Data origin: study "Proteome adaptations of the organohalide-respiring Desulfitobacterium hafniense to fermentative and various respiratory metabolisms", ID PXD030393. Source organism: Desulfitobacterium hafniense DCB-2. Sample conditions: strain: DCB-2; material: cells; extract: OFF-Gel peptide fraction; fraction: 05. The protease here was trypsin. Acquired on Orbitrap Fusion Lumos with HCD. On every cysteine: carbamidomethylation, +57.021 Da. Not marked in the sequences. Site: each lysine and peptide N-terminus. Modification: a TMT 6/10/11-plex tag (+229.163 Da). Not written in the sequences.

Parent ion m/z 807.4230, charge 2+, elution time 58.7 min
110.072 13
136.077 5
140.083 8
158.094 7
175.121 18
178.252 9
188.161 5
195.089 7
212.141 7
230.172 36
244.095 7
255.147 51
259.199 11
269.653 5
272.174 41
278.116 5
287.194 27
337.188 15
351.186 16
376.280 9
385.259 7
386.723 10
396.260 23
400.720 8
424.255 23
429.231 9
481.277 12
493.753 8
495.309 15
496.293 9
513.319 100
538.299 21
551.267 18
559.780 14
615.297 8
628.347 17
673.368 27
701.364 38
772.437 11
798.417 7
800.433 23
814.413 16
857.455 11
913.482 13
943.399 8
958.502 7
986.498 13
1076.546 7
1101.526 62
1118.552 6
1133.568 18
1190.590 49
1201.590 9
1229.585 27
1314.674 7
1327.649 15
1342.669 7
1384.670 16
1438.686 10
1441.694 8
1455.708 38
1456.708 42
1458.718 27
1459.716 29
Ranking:
1. GHGGYVGEDQIPR - 99%
Modifications: only the fixed ones
Molecular formula: C67[13C]4H109N20[15N]O22
Calculated monoisotopic mass: 1612.8161 Da
Error: +9.5 ppm
Bonds covered: 12 of 12
Protein match: 1,4-dihydroxy-2-naphthoyl-CoA synthase (menB, B8FTZ0)
Neutral mass: 1612.831 Da
Explained peaks: 110.072 [imm H] | 136.077 [imm Y] | 158.094 [y1-17] | 175.121 [y1] | 195.089 [internal HG] | 230.172 [cleaved tag] | 244.095 [internal DQ] | 255.147 [y2-17] | 259.199 [a1] | 272.174 [y2] | 278.116 [internal GGY] | 287.194 [b1] | 385.259 [y3] | 396.260 [a2] | 400.720 [b6^2] | 424.255 [b2] | 429.231 [b7^2] | 481.277 [b3] | 493.753 [b8^2] | 495.309 [y4-18] | 496.293 [y4-17] | 513.319 [y4] | 538.299 [b4] | 551.267 [b9^2] | 615.297 [b10^2] | 628.347 [y5] | 673.368 [a5] | 701.364 [b5] | 772.437 [a6] | 798.417 [prec-18^2] | 800.433 [b6] | 814.413 [y7] | 857.455 [b7] | 913.482 [y8] | 958.502 [a8] | 986.498 [b8] | 1076.546 [y9] | 1101.526 [b9] | 1133.568 [y10] | 1190.590 [y11] | 1201.590 [a10] | 1229.585 [b10] | 1314.674 [a11] | 1327.649 [y12] | 1342.669 [b11]